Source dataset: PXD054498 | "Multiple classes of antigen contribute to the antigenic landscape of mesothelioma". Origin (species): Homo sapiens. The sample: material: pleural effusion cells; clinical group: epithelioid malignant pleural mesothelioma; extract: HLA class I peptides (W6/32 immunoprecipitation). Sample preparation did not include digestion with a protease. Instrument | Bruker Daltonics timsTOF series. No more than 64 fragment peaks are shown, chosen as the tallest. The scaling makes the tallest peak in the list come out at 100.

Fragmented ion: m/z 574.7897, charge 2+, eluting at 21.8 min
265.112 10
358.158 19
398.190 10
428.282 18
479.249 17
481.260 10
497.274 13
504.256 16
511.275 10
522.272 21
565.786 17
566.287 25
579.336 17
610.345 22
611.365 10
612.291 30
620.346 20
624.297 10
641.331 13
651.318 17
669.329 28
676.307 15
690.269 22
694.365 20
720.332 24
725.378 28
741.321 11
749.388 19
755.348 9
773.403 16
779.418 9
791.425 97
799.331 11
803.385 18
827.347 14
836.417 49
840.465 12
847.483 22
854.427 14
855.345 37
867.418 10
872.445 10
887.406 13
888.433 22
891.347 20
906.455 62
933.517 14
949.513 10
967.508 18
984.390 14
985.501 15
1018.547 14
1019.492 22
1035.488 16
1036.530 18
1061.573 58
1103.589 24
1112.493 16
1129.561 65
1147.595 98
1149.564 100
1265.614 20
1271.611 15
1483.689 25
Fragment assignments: 791.43 (y7) | 906.46 (y8) | 836.42 (b8-H2O) | 566.29 (parent-NH3 2+) | 888.43 (y8-H2O) | 610.35 (PDGKVL internal) | 694.37 (y6) | 358.16 (b3) | 967.51 (b9) | 579.34 (y5) | 565.79 (parent-H2O 2+) | 1035.49 (y9) | 773.40 (y7-H2O) | 854.43 (b8) | 497.27 (PDGKV internal) | 949.51 (b9-H2O) | 755.35 (b7)
Peptide call: LEDPDGKVLY
Conf.: very strong
Modified residues: none | Calculated mass: 1147.5761 Da | Precursor error: -9.8 ppm | Share of listed intensity explained: 30% | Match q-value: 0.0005 | Source protein: Transmembrane emp24 domain-containing protein 7 (TMED7, Q9Y3B3) | Protein's organism: Homo sapiens | Order not fixed by the main ion series: G6-K7